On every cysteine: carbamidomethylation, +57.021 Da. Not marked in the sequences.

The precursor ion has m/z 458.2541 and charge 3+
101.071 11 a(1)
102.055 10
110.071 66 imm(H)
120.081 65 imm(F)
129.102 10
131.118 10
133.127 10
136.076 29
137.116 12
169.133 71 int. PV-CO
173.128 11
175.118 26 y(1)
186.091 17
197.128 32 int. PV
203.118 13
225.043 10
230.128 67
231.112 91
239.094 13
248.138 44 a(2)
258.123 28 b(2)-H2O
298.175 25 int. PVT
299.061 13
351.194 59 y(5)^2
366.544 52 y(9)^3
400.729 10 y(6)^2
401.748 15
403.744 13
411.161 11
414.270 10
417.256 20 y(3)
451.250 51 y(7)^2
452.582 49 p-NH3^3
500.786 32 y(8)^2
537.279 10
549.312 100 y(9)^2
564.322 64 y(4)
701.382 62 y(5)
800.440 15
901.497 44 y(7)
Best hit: QFPVTVHFNKR
Chance of being right: 99%
Modifications: none
Calculated mass: 1371.7412 Da
Mass error: -0.5 ppm
Matched intensity: 70%
Protein match: Probable ATP-dependent RNA helicase DHX37 (DHX37, Q8IY37)
Protein positions: 436-446
Protein's organism: Homo sapiens
Residues whose order the peaks leave open: Q1-F2, N9-K10

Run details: In terms of species, the sample is from Homo sapiens. Recorded for this sample: extract: whole proteome; method: triplex SILAC (light/medium/heavy), basic reversed-phase fractionation, Q Exactive; silac mix: light lenalidomide 1 uM, medium lenalidomide 10 uM, heavy DMSO; fraction: 16. Enzyme: trypsin. Fragmentation technique: HCD.